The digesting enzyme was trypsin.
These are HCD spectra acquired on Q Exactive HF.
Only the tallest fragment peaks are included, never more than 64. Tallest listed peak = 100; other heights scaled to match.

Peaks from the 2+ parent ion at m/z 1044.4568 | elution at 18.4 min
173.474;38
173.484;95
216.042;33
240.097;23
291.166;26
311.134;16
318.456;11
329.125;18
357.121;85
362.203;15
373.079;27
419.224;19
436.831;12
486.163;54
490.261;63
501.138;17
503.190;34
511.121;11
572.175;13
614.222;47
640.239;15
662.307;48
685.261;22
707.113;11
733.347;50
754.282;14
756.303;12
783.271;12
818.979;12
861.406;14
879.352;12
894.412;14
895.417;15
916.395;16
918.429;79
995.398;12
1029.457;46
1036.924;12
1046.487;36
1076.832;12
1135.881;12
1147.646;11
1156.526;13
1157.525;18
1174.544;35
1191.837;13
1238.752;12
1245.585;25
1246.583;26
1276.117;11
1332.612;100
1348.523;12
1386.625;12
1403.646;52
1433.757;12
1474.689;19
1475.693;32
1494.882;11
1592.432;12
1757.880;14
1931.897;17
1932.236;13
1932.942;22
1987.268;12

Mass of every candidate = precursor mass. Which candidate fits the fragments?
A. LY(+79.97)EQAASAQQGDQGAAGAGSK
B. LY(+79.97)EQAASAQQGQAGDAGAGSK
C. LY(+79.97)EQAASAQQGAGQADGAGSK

Candidate B. Looking at matched b and y ions, we get 17 for A, 19 for B and 17 for C.

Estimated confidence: very strong, 99%
Assigned peaks: 291.166 (y3) | 362.203 (y4) | 419.224 (y5) | 490.261 (y6) | 662.307 (y8) | 733.347 (y9) | 861.406 (y10) | 918.429 (y11) | 1046.487 (y12) | 1174.544 (y13) | 1245.585 (y14) | 1332.612 (y15) | 1403.646 (y16) | 1474.689 (y17) | 357.121 (b2) | 486.163 (b3) | 614.222 (b4) | 685.261 (b5) | 756.303 (b6) | 1029.457 (y12-NH3) | 1156.526 (y13-H2O) | 1157.525 (y13-NH3) | 1386.625 (y16-NH3) | 329.125 (a2) | 373.079 (internal Y(+79.97)E) | 501.138 (internal Y(+79.97)EQ) | 572.175 (internal Y(+79.97)EQA) | 216.042 (immonium Y(ph)) | 1246.583 (y14+i) | 1475.693 (y17+i)